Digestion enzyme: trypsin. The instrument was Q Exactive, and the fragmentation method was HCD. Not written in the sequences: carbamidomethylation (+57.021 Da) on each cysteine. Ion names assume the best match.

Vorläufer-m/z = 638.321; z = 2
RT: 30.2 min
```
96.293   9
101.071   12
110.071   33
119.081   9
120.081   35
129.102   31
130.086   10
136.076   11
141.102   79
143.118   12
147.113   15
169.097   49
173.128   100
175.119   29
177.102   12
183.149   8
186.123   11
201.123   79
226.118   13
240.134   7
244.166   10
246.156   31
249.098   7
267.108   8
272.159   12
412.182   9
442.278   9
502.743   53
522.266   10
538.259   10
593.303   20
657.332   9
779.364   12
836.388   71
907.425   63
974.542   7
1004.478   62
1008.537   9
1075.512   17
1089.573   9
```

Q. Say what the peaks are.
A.
175.119	y(1)
246.156	y(2)
522.266	y(4)
593.303	y(5)
779.364	y(7)
836.388	y(8)
907.425	y(9)
1004.478	y(10)
502.743	y(10)^2
1075.512	y(11)
538.259	y(11)^2
201.123	b(2)
272.159	b(3)
173.128	a(2)
244.166	a(3)
141.102	internal-AP-CO
169.097	internal-AP
226.118	internal-PAG
240.134	internal-APA
412.182	internal-PAGGE
120.081	immonium F

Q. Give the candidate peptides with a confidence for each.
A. TVAPAGGEAFEAR - very strong, 99%